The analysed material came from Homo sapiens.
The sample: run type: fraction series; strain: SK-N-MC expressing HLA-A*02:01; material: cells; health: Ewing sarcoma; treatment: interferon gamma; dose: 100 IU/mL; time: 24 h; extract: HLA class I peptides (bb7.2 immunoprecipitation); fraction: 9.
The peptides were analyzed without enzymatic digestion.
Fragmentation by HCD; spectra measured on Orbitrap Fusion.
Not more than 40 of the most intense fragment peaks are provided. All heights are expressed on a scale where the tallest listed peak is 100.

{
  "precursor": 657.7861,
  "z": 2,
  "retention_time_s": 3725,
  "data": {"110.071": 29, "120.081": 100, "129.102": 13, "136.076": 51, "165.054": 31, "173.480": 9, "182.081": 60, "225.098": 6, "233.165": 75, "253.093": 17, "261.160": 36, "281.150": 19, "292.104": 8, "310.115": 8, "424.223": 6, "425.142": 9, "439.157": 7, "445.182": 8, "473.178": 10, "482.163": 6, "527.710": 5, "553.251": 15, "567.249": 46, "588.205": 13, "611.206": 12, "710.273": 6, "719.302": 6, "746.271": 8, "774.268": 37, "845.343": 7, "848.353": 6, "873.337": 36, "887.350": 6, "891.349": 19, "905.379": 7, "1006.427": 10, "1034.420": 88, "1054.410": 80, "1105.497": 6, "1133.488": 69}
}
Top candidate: FLYGDHDGEVY (high, 99%)
Mods: none; Chemical formula: C61H79N13O20; Precursor error: +0.9 ppm; Share of listed intensity explained: 82%; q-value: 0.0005; Protein match: Structural maintenance of chromosomes flexible hinge domain-containing protein 1 (SMCHD1, A6NHR9); Observed mass: 1313.558 Da; Order taken from the database: F1-L2, G4-D5, H6-D7
Annotation:
182.081	y1
281.150	y2
719.302	y6
891.349	y8
1054.410	y9
527.710	y9(2+)
261.160	b2
424.223	b3
848.353	b7
905.379	b8
1034.420	b9
1133.488	b10
567.249	b10(2+)
873.337	y8-18
233.165	a2
1006.427	a9
1105.497	a10
225.098	int. DH-28
253.093	int. DH
310.115	int. GDH
425.142	int. GDHD
439.157	int. HDGE
473.178	int. YGDH
110.071	imm. H
120.081	imm. F
136.076	imm. Y